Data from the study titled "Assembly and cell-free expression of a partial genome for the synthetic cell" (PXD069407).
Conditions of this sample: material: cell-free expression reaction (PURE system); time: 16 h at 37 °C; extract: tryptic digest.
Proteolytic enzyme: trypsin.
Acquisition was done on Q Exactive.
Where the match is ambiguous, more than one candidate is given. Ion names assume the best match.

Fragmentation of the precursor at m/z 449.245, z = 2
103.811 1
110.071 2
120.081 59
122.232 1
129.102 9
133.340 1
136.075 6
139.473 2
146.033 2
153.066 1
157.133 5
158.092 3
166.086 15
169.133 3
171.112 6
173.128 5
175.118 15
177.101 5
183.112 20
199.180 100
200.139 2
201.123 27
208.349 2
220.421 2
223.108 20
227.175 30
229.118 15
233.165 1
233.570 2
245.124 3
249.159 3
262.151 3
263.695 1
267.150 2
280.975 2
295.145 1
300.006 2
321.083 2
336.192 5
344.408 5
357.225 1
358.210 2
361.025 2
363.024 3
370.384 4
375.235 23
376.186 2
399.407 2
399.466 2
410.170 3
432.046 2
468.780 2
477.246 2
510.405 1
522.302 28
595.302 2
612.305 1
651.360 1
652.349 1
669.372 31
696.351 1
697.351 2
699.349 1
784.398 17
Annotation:
175.118	y1 +R
262.151	y2 +S
375.235	y3 +L
522.302	y4 +F
669.372	y5 +F
784.398	y6 +D
229.118	b2 +LD
376.186	b3 +F
158.092	y1-NH3
245.124	y2-NH3
357.225	y3-H2O
358.210	y3-NH3
651.360	y5-H2O
652.349	y5-NH3
201.123	a2
267.150	int FF-CO
295.145	int FF
410.170	int DFF
120.081	immonium F
Peptide: LDFFLSR
Confidence: 0.99
Matched intensity: 45%
Cleavages seen: 6 of 6
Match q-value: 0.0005
Termini: one end was not made by the enzyme